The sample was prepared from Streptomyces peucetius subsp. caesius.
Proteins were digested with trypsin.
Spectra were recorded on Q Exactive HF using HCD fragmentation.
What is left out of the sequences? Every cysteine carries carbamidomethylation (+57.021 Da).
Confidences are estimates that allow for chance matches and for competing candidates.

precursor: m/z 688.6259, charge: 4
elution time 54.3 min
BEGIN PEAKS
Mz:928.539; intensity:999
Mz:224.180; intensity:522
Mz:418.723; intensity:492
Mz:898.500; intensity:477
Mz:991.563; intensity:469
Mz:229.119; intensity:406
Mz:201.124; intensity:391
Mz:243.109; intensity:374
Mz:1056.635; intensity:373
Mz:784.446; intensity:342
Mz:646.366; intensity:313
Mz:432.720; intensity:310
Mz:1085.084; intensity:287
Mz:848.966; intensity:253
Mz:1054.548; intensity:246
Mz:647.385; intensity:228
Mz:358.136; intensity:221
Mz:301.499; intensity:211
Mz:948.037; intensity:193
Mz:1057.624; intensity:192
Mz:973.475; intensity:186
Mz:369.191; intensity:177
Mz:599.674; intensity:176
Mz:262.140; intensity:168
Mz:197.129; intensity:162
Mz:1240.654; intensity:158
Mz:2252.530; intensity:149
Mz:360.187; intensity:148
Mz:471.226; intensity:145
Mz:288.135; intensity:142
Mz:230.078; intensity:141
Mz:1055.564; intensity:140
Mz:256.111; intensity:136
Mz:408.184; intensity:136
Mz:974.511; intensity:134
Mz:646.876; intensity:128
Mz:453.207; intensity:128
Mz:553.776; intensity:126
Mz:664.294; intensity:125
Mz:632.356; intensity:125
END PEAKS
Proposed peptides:
1) LDGGQLWSVVEFQHVKPGKGPAFVR [90%]
Modifications: none
Bond coverage: 11 of 24
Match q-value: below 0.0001
Protein: Elongation factor P (efp, A0ABY6I264)
Protein positions: 15-39
Protein's organism: Streptomyces peucetius
Precursor neutral mass: 2750.474 Da
Fragment assignments: 201.124 -> a2 | 229.119 -> b2 | 230.078 -> int. DGG | 243.109 -> int. GGQ | 358.136 -> int. DGGQ | 453.207 -> b5-H2O | 471.226 -> b5 | 632.356 -> y17+++ | 646.366 -> y6 | 646.876 -> y12++ | 784.446 -> y14++ | 848.966 -> y15++ | 898.500 -> y16++ | 928.539 -> y9 | 948.037 -> y17++ | 991.563 -> y18++ | 1055.564 -> b10 | 1056.635 -> y10